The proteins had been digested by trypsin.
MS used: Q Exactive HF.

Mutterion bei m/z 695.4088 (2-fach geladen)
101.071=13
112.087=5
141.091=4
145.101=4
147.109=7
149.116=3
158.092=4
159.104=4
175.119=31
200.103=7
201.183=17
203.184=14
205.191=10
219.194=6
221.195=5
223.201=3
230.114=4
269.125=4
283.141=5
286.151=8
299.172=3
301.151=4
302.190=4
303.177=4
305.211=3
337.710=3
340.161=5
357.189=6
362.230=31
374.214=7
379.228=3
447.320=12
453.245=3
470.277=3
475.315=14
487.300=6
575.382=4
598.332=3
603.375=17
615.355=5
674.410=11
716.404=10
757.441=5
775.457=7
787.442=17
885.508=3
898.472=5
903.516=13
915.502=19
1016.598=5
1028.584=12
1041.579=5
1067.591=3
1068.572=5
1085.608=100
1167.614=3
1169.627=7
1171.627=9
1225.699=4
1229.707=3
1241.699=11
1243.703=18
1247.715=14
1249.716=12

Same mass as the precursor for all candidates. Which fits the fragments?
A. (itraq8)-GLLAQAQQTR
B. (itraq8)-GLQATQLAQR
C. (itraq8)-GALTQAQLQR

Answer: B
Matched b and y ion counts: 5 for A, 16 for B and 6 for C.

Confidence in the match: very strong, 99%
Fragment ions:
- 101.07: Q immonium
- 112.09: R-17 immonium
- 158.09: y1-17
- 175.12: y1
- 200.10: internal QA
- 230.11: internal TQ
- 283.14: internal QAT-18
- 286.15: y2-17
- 301.15: internal QAT
- 303.18: y2
- 305.21: tag ion
- 357.19: y3-17
- 362.23: b1
- 374.21: y3
- 447.32: a2
- 470.28: y4-17
- 475.32: b2
- 487.30: y4
- 575.38: a3
- 598.33: y5-17
- 603.38: b3
- 615.36: y5
- 674.41: b4
- 716.40: y6
- 757.44: b5-18
- 775.46: b5
- 787.44: y7
- 885.51: b6-18
- 898.47: y8-17
- 903.52: b6
- 915.50: y8
- 1016.60: b7
- 1028.58: y9